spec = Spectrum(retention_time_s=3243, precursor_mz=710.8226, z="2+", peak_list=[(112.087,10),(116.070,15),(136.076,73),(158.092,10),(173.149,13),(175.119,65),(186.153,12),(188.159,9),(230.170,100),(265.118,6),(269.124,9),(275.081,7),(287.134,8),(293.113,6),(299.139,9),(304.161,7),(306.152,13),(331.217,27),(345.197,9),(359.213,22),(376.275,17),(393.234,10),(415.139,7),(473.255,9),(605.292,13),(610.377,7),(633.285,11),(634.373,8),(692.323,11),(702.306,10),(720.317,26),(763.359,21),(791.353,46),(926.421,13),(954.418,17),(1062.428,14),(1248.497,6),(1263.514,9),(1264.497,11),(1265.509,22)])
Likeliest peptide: [+229.1629]-ENC[+57.0215]SAYYER (confidence 0.99)
Elemental formula: C57[13C]4H90N15[15N]O21S
Error: +1.0 ppm
Matched intensity: 74%
Cleavages seen: 8 of 8
From protein: Catechol O-methyltransferase domain-containing protein 1 (COMTD1, Q86VU5)
Location: 189-197
Organism: Homo sapiens
Residues the ladder does not order: none
What each peak is:
112.087  imm. R-NH3
136.076  imm. Y
158.092  y_1-NH3
175.119  y_1
230.170  whole tag
265.118  internal-YE-CO
275.081  internal-NC[+57.0215]
287.134  y_2-NH3
293.113  internal-YE
304.161  y_2
331.217  a_1
359.213  b_1
473.255  b_2
605.292  a_3
633.285  b_3
692.323  a_4
702.306  precursor-NH3 2+
720.317  b_4
763.359  a_5
791.353  b_5
926.421  a_6
954.418  b_6
1062.428  y_8

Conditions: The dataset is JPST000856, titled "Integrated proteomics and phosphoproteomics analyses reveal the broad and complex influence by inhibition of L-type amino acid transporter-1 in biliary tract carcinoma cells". The biological material was derived from Homo sapiens. The digestion used trypsin. The measurements were made on Q Exactive.